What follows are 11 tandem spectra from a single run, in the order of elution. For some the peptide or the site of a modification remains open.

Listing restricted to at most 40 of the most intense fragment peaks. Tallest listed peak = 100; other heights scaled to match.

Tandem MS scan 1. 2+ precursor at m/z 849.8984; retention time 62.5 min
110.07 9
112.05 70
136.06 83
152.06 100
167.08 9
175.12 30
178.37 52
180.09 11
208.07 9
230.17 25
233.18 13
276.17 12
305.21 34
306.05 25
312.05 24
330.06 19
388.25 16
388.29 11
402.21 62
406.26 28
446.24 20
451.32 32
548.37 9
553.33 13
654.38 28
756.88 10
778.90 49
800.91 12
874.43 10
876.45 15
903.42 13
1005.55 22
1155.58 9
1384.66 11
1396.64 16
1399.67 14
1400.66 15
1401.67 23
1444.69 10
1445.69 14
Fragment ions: y1 +R = 175.12; y2 +T = 276.17; b1 +(+304.21)-T = 406.26; b2 +F = 553.33; b3 +T = 654.38; b8 = 1155.58; y4-H3PO4 = 446.24; p-H3PO4++ = 800.91; cleaved tag = 305.21
Peptide: (+304.21)-TFTPSTTDTS(+79.97)TR (0.80); alternatively (+304.21)-TFTPSTTDT(+79.97)STR (0.15)
Too few site-determining ions to place the modification firmly.

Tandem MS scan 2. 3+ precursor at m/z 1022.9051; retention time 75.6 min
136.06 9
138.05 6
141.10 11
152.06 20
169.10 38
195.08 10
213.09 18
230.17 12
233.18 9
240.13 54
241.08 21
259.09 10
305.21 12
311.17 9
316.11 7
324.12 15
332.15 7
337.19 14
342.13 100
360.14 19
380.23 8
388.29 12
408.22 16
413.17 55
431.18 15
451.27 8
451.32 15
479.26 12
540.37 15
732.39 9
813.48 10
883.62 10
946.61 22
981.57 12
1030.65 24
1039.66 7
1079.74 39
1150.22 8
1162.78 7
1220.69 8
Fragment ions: y1 +K(+304.21) = 451.32; y2 +K(+304.21) = 883.62; y4 +PV = 1079.74; y4++ = 540.37; b2 +(+42.01)-SE = 259.09; b3 +T = 360.14; b4 +A = 431.18; y5-H3PO4 = 1162.78; y9-H3PO4++ = 946.61; y11-H3PO4++ = 1030.65; y14-H3PO4++ = 1150.22; b2-H2O = 241.08; b3-H2O = 342.13; b4-H2O = 413.17; a3 = 332.15; internal-AP-CO = 141.10; internal-AP = 169.10; internal-APA = 240.13; internal-APAA = 311.17; internal-PAAP = 337.19; internal-PAAPA = 408.22; internal-PAAPAA = 479.26; cleaved tag = 305.21
Peptide: (+42.01)-SETAPAAPAAPAPAEK(+304.21)T(+79.97)PVK(+304.21)K(+304.21) (0.99)

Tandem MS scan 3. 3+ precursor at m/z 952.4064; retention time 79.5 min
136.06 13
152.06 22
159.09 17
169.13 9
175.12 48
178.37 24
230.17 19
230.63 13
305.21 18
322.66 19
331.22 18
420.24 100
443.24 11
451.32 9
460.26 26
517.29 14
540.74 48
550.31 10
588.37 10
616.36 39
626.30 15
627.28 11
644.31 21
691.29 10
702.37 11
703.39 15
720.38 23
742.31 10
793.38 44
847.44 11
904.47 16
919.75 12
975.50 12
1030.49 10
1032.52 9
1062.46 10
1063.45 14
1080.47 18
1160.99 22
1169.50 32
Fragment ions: y1 +R = 175.12; y2 +R = 331.22; y3 +E = 460.26; y3++ = 230.63; b1 +(+304.21)-D = 420.24; b2 +P = 517.29; b3 +V = 616.36; b4 +S = 703.39; b6 +GS = 847.44; b7 +G = 904.47; b8 +A = 975.50; b9 +G = 1032.52; y3-NH3 = 443.24; y5-H3PO4 = 644.31; y5-H3PO4++ = 322.66; y9-H3PO4 = 1080.47; y9-H3PO4++ = 540.74; y11-H3PO4++ = 691.29; y22-H3PO4++ = 1169.50; a3 = 588.37; p-H3PO4+++ = 919.75; imm. W = 159.09; cleaved tag = 305.21
Peptide: (+304.21)-DPVSGSGAGNTEWDTGYDS(+79.97)DERR (0.99)

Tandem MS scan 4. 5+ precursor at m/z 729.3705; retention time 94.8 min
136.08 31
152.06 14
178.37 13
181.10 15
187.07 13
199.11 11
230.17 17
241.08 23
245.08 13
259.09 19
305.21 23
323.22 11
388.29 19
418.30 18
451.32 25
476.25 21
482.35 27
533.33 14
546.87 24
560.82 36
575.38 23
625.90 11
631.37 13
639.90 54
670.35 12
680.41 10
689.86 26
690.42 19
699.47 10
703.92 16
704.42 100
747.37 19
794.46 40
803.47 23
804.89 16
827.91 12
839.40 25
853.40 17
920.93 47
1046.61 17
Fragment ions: y4 = 476.25; y7++ +PK(+304.21)D = 560.82; y9++ +EE = 689.86; y10++ +D = 747.37; y11++ +D = 804.89; b1 +(+304.21)-L = 418.30; b3++ +LK(+304.21) = 482.35; b4++ +E = 546.87; b5++ +G = 575.38; b6++ +E = 639.90; b7++ +E = 704.42; b9++ +PT = 803.47; y12-H3PO4++ = 839.40; y13-H3PO4++ = 920.93; b9-H2O++ = 794.46; internal-PT-H2O = 181.10; internal-EG = 187.07; internal-PT = 199.11; internal-EE-H2O = 241.08; internal-DE = 245.08; internal-EE = 259.09; imm. Y = 136.08; cleaved tag = 305.21
Peptide: (+304.21)-LLK(+304.21)EGEEPTVYS(+79.97)DDEEPK(+304.21)DETAR (0.95)

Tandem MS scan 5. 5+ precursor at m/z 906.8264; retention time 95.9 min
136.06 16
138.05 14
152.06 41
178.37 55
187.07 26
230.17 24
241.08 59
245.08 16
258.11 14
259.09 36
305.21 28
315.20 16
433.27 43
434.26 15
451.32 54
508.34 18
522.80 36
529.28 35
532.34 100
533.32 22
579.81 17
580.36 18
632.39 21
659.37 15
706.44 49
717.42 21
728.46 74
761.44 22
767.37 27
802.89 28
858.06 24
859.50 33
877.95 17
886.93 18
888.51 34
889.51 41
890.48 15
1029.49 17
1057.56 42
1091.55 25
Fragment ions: y1 +K(+304.21) = 451.32; y2 +E = 580.36; y3 +H = 717.42; y6 +PQD = 1057.56; y6++ = 529.28; y7++ +T = 579.81; y13++ = 877.95; b1 +(+304.21)-Q = 433.27; b2 +V = 532.34; b4 +PV = 728.46; b5 +M = 859.50; y18-H3PO4++ = 1091.55; cleaved tag = 305.21
Peptide: (+304.21)-QVPVMQGAGMQGASM(+15.99)QGGSQPGGFS(+79.97)PGQSQVTPQDHEK(+304.21) (0.70); alternatively (+304.21)-QVPVMQGAGM(+15.99)QGAS(+79.97)MQGGSQPGGFSPGQSQVTPQDHEK(+304.21) (0.10); alternatively anything else (0.20)
Too few site-determining ions to place the modification firmly.

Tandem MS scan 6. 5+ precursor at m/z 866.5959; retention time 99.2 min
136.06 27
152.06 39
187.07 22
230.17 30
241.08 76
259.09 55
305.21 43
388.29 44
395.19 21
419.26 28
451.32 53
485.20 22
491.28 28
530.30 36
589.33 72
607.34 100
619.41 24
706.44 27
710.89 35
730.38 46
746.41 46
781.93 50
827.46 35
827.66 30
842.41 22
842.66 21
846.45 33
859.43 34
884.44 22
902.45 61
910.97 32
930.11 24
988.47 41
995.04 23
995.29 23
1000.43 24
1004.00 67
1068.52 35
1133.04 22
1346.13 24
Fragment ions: y5 = 530.30; y7 +AE = 730.38; y8 +E = 859.43; y9 +E = 988.47; y10++ +K(+304.21) = 710.89; y11++ +A = 746.41; y12++ +A = 781.93; y13++ +E = 846.45; y14++ +E = 910.97; y16++ +GE = 1004.00; y17++ +E = 1068.52; y18++ +E = 1133.04; y22++ = 1346.13; y23+++ +P = 930.11; b1 +(+304.21)-N = 419.26; b3 +ST = 607.34; b6 +PS(+79.97)E = 1000.43; b3-H2O = 589.33; b6-H3PO4 = 902.45; internal-EG = 187.07; internal-EE-H2O = 241.08; internal-EE = 259.09; internal-PPAE = 395.19; internal-PDSGQ = 485.20; cleaved tag = 305.21
Peptide: (+304.21)-NSTPS(+79.97)EPDSGQGPPAEEEEGEEEAAK(+304.21)EEAEAQGVR (0.80); alternatively (+304.21)-NST(+79.97)PSEPDSGQGPPAEEEEGEEEAAK(+304.21)EEAEAQGVR (0.10); alternatively (+304.21)-NS(+79.97)TPSEPDSGQGPPAEEEEGEEEAAK(+304.21)EEAEAQGVR (0.05)
Too few site-determining ions to place the modification firmly.

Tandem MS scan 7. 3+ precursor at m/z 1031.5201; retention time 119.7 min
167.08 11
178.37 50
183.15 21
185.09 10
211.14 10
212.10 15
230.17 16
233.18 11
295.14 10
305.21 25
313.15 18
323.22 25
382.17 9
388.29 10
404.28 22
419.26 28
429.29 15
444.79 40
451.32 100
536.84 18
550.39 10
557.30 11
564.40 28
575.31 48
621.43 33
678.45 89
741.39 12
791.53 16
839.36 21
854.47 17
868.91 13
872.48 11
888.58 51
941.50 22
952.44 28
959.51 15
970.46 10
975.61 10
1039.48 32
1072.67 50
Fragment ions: y1 +K(+304.21) = 451.32; y2 +I = 564.40; y3 +G = 621.43; y4 +G = 678.45; y5 +L = 791.53; y6 +P = 888.58; y6++ = 444.79; y7 +S = 975.61; y8 +P = 1072.67; y8++ = 536.84; b1 +(+304.21)-N = 419.26; b6 = 970.46; b3-H3PO4 = 575.31; b5-H2O = 839.36; b6-H3PO4 = 872.48; b6-H2O = 952.44; b7-H3PO4 = 959.51; b7-H2O = 1039.48; internal-PS-H2O = 167.08; internal-PL-CO = 183.15; internal-PS = 185.09; internal-PL = 211.14; internal-PN = 212.10; internal-PNT-H2O = 295.14; internal-PNT = 313.15; cleaved tag = 305.21
Peptide: (+304.21)-NSS(+79.97)PSISPNTSFASDGSPSPLGGIK(+304.21) (0.80); alternatively (+304.21)-NS(+79.97)SPSISPNTSFASDGSPSPLGGIK(+304.21) (0.15)
Too few site-determining ions to place the modification firmly.

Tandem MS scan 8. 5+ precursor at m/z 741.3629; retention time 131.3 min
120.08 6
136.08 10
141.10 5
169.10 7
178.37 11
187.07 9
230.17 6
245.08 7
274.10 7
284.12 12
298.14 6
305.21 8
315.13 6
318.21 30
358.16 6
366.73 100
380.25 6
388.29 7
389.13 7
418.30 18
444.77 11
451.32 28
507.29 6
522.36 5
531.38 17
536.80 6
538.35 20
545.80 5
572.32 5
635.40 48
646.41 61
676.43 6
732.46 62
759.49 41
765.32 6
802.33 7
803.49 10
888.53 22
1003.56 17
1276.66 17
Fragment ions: y1 +K(+304.21) = 451.32; y2 +S = 538.35; y3 +P = 635.40; y3++ = 318.21; y4 +P = 732.46; y4++ = 366.73; y5 +A = 803.49; b1 +(+304.21)-L = 418.30; b2 +I = 531.38; b3 +D = 646.41; b4 +L = 759.49; b5 +E = 888.53; b6 +D = 1003.56; b9 +SAD = 1276.66; internal-PA-CO = 141.10; internal-PA = 169.10; internal-AD = 187.07; internal-ED = 245.08; internal-DSA = 274.10; internal-PGE = 284.12; internal-PAE = 298.14; internal-GEQ = 315.13; internal-DLE = 358.16; internal-DSAD = 389.13; imm. Y = 136.08; cleaved tag = 305.21
Peptide: (+304.21)-LIDLEDSADVGEQPGEVGYSGS(+79.97)PAEAPPSK(+304.21) (0.60); alternatively (+304.21)-LIDLEDSADVGEQPGEVGYS(+79.97)GSPAEAPPSK(+304.21) (0.15); alternatively (+304.21)-LIDLEDSADVGEQPGEVGY(+79.97)SGSPAEAPPSK(+304.21) (0.10); alternatively anything else (0.15)
Too few site-determining ions to place the modification firmly.

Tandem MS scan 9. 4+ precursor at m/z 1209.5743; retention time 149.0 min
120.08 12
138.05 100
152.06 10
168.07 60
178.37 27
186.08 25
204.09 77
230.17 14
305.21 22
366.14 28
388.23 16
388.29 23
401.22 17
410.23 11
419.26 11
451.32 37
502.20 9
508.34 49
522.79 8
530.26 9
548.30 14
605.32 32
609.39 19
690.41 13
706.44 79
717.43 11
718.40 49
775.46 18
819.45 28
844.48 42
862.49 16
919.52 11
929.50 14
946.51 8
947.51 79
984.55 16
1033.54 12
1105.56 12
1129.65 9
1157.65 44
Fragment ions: y1 +K(+304.21) = 451.32; y2 +G = 508.34; y3 +T = 609.39; y4 +P = 706.44; b1 +(+304.21)-N = 419.26; b2 +E = 548.30; b3 +G = 605.32; b4 +I = 718.40; b5 +T = 819.45; b6 +Q = 947.51; b8 +PL = 1157.65; b13++ = 1033.54; y5-H3PO4 = 775.46; y5-H3PO4++ = 388.23; y6-H3PO4 = 862.49; b6-H2O = 929.50; b13-H3PO4++ = 984.55; a4 = 690.41; a6 = 919.52; a8 = 1129.65; internal-PMGTD = 502.20; imm. F = 120.08; cleaved tag = 305.21
Peptide: (+304.21)-NEGITQPLPDS(+79.97)PK(+304.21)PMGTDQAIDALSSDFTC(+57.02)SS(+79.97)PTGK(+304.21) (0.85); alternatively anything else (0.15)

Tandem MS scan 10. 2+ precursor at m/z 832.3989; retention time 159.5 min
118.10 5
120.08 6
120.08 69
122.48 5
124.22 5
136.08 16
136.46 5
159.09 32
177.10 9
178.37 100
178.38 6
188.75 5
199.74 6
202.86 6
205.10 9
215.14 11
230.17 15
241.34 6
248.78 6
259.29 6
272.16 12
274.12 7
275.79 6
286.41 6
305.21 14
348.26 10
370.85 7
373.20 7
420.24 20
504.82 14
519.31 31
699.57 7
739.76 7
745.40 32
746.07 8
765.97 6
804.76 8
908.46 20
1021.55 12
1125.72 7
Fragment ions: b1 +(+304.21)-D = 420.24; b2 +V = 519.31; b4 +PE = 745.40; b5 +Y = 908.46; b6 +L = 1021.55; y2-H2O = 215.14; y3-H2O = 272.16; imm. Y = 136.08; imm. W = 159.09; cleaved tag = 305.21
Peptide: (+304.21)-DVPEYLWS(+79.97)GTL (0.50); alternatively (+304.21)-DVPEYLWSGT(+79.97)L (0.45)
Too few site-determining ions to place the modification firmly.

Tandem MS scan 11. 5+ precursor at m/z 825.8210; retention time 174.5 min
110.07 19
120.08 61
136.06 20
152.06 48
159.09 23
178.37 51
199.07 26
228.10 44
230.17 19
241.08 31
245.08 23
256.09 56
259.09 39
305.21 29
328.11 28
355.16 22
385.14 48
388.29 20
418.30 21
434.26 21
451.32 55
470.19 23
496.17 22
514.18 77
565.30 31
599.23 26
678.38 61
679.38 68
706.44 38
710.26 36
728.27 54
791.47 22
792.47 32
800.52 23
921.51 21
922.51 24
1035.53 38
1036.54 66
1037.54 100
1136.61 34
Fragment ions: y1 +K(+304.21) = 451.32; b1 +(+304.21)-I = 418.30; b5 = 800.52; imm. H = 110.07; imm. F = 120.08; imm. W = 159.09; cleaved tag = 305.21
Peptide: (+304.21)-IPTIALLPDDLEDSPPSLPQHTY(+79.97)WEEQGFK(+304.21) (0.45); alternatively (+304.21)-IPTIALLPDDLEDS(+79.97)PPSLPQHTYWEEQGFK(+304.21) (0.10); alternatively anything else (0.45)
Too few site-determining ions to place the modification firmly.

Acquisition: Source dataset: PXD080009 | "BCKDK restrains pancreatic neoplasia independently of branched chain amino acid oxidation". Sample species: Mus musculus. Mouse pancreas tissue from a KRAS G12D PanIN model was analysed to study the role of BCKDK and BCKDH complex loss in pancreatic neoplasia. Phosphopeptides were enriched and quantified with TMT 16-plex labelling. Pancreas ground under liquid nitrogen, lysed with SDC, S-trap tryptic digestion, TMTpro 16-plex labelling, Fe-NTA phosphopeptide enrichment, nanoLC Orbitrap Fusion Lumos with FAIMS, DDA hrMS2. Experimental condition: material: pancreas tissue; extract: phosphopeptide enrichment (Fe-NTA). Digestion: trypsin. Instrument: Orbitrap Fusion Lumos; fragmentation: HCD.